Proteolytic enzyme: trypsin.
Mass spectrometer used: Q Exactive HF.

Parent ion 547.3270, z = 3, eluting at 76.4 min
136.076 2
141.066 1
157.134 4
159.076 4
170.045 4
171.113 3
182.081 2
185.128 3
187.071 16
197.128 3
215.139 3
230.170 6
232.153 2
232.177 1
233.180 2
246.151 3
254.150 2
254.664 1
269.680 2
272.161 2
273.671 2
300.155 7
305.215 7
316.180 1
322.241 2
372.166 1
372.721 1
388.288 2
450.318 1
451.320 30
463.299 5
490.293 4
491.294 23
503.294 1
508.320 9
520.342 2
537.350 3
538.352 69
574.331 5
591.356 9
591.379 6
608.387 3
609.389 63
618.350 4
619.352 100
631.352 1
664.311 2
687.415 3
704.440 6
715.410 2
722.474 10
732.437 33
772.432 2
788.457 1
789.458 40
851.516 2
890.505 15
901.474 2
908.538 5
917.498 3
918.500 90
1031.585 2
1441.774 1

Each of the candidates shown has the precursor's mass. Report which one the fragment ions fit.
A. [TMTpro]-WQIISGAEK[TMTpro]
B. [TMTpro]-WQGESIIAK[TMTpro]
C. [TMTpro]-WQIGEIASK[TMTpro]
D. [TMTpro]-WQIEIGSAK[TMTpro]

Final answer: C, [TMTpro]-WQIGEIASK[TMTpro].

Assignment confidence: 99%
Peak identities:
m/z 141.066: internal AS-H2O
m/z 157.134: internal IA-CO
m/z 159.076: internal AS
m/z 171.113: internal IG
m/z 185.128: internal IA
m/z 187.071: internal GE
m/z 254.150: internal IAS-H2O
m/z 269.680: y2^2
m/z 272.161: internal IAS
m/z 300.155: internal IGE
m/z 305.215: whole tag
m/z 451.320: y1
m/z 463.299: a1
m/z 491.294: b1
m/z 520.342: y2-H2O
m/z 538.352: y2
m/z 591.356: a2
m/z 591.379: y3-H2O
m/z 609.389: y3
m/z 619.352: b2
m/z 704.440: a3
m/z 715.410: b3-NH3
m/z 722.474: y4
m/z 732.437: b3
m/z 772.432: b4-NH3
m/z 789.458: b4
m/z 851.516: y5
m/z 890.505: a5
m/z 901.474: b5-NH3
m/z 908.538: y6
m/z 918.500: b5
m/z 1031.585: b6